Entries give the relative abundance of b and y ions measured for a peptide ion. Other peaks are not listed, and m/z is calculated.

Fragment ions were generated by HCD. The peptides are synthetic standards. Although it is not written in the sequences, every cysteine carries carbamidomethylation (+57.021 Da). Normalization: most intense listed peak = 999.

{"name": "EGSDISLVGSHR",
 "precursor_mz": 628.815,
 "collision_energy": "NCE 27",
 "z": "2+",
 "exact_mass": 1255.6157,
 "moz": [175.119, 187.071, 312.178, 378.212, 389.130, 399.210, 434.754, 456.231, 502.214, 535.783, 555.300, 564.294, 589.246, 668.384, 702.330, 755.416, 801.399, 868.500, 983.527, 1070.559],
 "ab": [90, 30, 70, 20, 180, 50, 70, 569, 90, 70, 450, 100, 20, 290, 60, 999, 20, 170, 70, 50],
 "annotation": ["y1", "b2", "y2", "y7^2+", "b4", "y3", "y8^2+", "y4", "b5", "y10^2+", "y5", "y11^2+", "b6", "y6", "b7", "y7", "b8", "y8", "y9", "y10"]}

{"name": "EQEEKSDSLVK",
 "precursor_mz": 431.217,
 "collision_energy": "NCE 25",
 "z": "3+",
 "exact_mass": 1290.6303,
 "moz": [147.113, 223.652, 246.181, 258.108, 324.682, 359.265, 388.729, 446.297, 453.251, 517.772, 561.324, 581.801, 648.356],
 "ab": [584, 94, 434, 75, 38, 207, 679, 641, 584, 999, 302, 94, 452],
 "annotation": ["y1", "y4^2+", "y2", "b2", "y6^2+", "y3", "y7^2+", "y4", "y8^2+", "y9^2+", "y5", "y10^2+", "y6"]}

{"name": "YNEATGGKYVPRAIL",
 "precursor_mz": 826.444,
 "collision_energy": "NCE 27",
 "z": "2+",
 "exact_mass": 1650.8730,
 "moz": [278.114, 407.156, 416.258, 478.193, 569.377, 587.851, 623.369, 668.445, 668.836, 687.891, 704.354, 744.912, 760.896, 821.379, 831.509, 959.604, 984.442, 1016.625, 1073.647, 1083.510, 1174.694, 1245.731, 1374.774],
 "ab": [470, 290, 170, 170, 999, 230, 779, 360, 230, 480, 170, 360, 699, 180, 779, 240, 160, 470, 839, 629, 779, 340, 150],
 "annotation": ["b2", "b3", "y7^2+", "b4", "y5", "y11^2+", "y12^2+", "y6", "b12^2+", "y13^2+", "b13^2+", "y14^2+", "b14^2+", "b8", "y7", "y8", "b9", "y9", "y10", "b10", "y11", "y12", "y13"]}

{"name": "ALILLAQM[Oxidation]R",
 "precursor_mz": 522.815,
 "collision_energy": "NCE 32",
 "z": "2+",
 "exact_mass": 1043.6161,
 "moz": [175.119, 185.128, 298.213, 317.671, 322.154, 374.213, 411.297, 430.755, 450.213, 521.250, 524.381, 634.334, 747.418, 860.502],
 "ab": [90, 789, 789, 50, 40, 60, 250, 30, 190, 789, 20, 999, 859, 300],
 "annotation": ["y1", "b2", "b3", "y5^2+", "y2", "y6^2+", "b4", "y7^2+", "y3", "y4", "b5", "y5", "y6", "y7"]}

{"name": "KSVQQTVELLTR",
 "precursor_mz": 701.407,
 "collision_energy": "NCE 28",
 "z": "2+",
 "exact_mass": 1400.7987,
 "moz": [175.119, 216.134, 276.167, 315.203, 389.251, 443.261, 502.335, 544.309, 571.320, 614.351, 631.377, 672.367, 730.446, 771.436, 831.493, 900.479, 959.552, 1013.563, 1087.611, 1126.647, 1186.679, 1227.694, 1273.711],
 "ab": [260, 220, 160, 350, 200, 110, 430, 130, 150, 40, 420, 60, 410, 100, 869, 190, 999, 90, 859, 60, 450, 50, 689],
 "annotation": ["y1", "b2", "y2", "b3", "y3", "b4", "y4", "y9^2+", "b5", "b11^2+", "y5", "b6", "y6", "b7", "y7", "b8", "y8", "b9", "y9", "b10", "y10", "b11", "y11"]}

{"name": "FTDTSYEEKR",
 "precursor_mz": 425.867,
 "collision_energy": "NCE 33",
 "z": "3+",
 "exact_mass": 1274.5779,
 "moz": [175.119, 249.123, 303.214, 362.685, 406.201, 432.257, 456.725, 514.238, 561.299, 564.762, 724.362, 811.394, 912.442, 1027.469],
 "ab": [400, 100, 460, 170, 350, 400, 310, 250, 739, 140, 869, 999, 460, 60],
 "annotation": ["y1", "b2", "y2", "y5^2+", "y6^2+", "y3", "y7^2+", "y8^2+", "y4", "y9^2+", "y5", "y6", "y7", "y8"]}

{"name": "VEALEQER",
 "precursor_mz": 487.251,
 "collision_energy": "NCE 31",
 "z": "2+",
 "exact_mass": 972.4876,
 "moz": [175.119, 229.118, 300.155, 304.162, 337.677, 432.220, 561.263, 674.347, 745.384, 874.427],
 "ab": [90, 420, 140, 30, 20, 130, 280, 240, 999, 290],
 "annotation": ["y1", "b2", "b3", "y2", "y5^2+", "y3", "y4", "y5", "y6", "y7"]}

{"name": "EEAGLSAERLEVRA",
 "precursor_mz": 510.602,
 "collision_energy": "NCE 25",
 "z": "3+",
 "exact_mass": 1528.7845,
 "moz": [259.092, 345.224, 372.230, 436.751, 472.270, 515.786, 572.328, 600.838, 636.357, 700.878],
 "ab": [70, 30, 20, 40, 160, 999, 180, 480, 490, 30],
 "annotation": ["b2", "y3", "y6^2+", "y7^2+", "y8^2+", "y9^2+", "y10^2+", "y11^2+", "y12^2+", "y13^2+"]}